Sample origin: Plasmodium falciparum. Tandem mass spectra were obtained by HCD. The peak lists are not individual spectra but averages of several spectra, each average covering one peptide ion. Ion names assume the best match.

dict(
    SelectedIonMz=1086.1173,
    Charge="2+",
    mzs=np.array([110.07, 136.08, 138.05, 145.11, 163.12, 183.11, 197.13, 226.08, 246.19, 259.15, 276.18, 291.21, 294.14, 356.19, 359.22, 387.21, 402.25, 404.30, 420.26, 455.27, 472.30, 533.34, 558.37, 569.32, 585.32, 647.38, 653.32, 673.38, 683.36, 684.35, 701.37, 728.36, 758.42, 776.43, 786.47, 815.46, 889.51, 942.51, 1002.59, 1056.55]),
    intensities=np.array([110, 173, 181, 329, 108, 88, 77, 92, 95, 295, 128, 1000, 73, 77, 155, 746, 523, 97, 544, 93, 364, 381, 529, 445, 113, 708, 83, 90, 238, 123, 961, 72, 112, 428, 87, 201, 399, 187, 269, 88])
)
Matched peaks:
* 145.11 = intact tag
* 259.15 = b1
* 291.21 = y1
* 356.19 = int(NIQ)
* 359.22 = a2
* 387.21 = b2
* 402.25 = y2-H2O
* 420.26 = y2
* 472.30 = a3
* 533.34 = y3
* 569.32 = b4-H2O
* 647.38 = y4
* 673.38 = a5
* 683.36 = b5-H2O
* 684.35 = b5-NH3
* 701.37 = b5
* 758.42 = y5-H2O
* 776.43 = y5
* 889.51 = y6
* 942.51 = b7
* 1002.59 = y7
* 1056.55 = b8
Shortlist: {"[+144.1021]-NQISNIQNIIIENIEK[+144.1021]": "99%"}
Modifications: an iTRAQ 4-plex tag on the N-terminus and an iTRAQ 4-plex tag on K16 | Elemental formula: C89[13C]6H163N25[15N]2O30 | Theoretical neutral mass: 2170.2201 Da | Intensity explained: 78%